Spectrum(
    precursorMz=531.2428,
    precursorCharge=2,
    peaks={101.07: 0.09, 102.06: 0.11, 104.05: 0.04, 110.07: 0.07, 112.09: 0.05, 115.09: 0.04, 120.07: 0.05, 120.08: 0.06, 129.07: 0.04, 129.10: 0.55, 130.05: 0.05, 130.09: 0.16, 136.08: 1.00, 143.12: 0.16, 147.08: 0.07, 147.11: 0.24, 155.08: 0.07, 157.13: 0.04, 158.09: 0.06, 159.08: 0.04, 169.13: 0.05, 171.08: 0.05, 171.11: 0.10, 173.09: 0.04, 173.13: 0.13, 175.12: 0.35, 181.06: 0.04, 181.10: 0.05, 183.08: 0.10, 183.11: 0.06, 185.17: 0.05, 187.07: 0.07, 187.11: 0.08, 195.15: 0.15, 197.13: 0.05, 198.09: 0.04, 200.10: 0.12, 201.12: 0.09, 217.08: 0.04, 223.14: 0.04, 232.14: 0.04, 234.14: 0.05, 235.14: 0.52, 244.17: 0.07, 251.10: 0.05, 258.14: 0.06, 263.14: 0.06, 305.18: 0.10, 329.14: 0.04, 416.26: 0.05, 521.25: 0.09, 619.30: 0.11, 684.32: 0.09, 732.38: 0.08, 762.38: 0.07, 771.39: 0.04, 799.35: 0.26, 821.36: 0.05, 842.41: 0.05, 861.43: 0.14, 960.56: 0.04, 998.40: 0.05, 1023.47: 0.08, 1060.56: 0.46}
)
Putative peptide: YVDYSESAK
Confidence: 99%
Formula: C47H68N10O18; Calculated monoisotopic mass: 1060.4713 Da; Share of listed intensity explained: 45%; Bonds covered: 5 of 8; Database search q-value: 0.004; Organism: Homo sapiens; Peptide ends: one end was not made by the enzyme; Order not fixed by the main ion series: Y1-V2, S5-E6, S7-A8
Peak identities: [(147.11, "y1"), (305.18, "y3"), (521.25, "y5"), (684.32, "y6"), (799.35, "y7"), (263.14, "b2"), (129.10, "y1-H2O"), (130.09, "y1-NH3"), (201.12, "y2-NH3"), (235.14, "a2"), (102.06, "imm E"), (136.08, "imm Y")]

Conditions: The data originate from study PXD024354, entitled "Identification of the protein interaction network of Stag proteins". In terms of species, the sample is from Homo sapiens. Experimental condition: strain: HCT116 RAD21-mAID-mClover OsTIR1; material: chromatin-bound protein immunoprecipitate. The enzyme used for digestion was trypsin. Data were collected on Q Exactive. Peaks come from MaxQuant's processed lists, in which most multiply charged fragments are given as 1+.